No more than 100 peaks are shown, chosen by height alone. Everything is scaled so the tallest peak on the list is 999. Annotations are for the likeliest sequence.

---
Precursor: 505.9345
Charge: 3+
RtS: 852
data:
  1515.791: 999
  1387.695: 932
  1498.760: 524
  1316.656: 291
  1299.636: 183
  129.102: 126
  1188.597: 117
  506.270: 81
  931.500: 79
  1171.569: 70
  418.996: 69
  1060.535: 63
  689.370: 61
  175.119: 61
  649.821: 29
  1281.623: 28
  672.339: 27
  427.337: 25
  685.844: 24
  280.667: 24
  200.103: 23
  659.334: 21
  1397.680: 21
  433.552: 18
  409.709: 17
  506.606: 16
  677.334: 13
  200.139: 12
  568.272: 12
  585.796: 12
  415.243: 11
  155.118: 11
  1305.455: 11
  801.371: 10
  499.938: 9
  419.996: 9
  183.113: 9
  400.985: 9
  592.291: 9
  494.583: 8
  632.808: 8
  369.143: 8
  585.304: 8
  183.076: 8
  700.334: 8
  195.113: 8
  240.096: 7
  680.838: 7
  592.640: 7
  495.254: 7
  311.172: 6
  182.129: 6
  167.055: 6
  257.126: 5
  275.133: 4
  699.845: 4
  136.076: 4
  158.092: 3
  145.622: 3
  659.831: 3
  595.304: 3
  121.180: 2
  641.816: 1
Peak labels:
y1: 175.119
y4^2: 280.667
y5: 689.370
y6^2: 409.709
y7: 931.500
y8: 1060.535
y9: 1188.597
y10: 1316.656
y11: 1387.695
b2: 200.139
b5: 585.304
y1-17: 158.092
y3-17: 415.243
y5-17: 672.339
y9-17: 1171.569
y9-18^2: 585.796
y10-17: 1299.636
y10-18^2: 649.821
y11-17^2: 685.844
b2-18: 182.129
b2-17: 183.113
b3-17: 311.172
b5-17: 568.272
prec: 1515.791
internal-AQ: 200.103
internal-QQ: 257.126
Ranked matches: {"KAQQELEEQTRR": "99%"}
Modified residues: none
Molecular formula: C61H106N22O23
Mass error: +1.0 ppm
Matched intensity: 73%
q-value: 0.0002
Stretches of unproven order: Q9-R11

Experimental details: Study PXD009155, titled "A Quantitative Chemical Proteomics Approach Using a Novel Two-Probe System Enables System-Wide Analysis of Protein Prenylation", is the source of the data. The study's record names Homo sapiens and Mus musculus. Proteins were cut into peptides with trypsin. These spectra were measured on Q Exactive.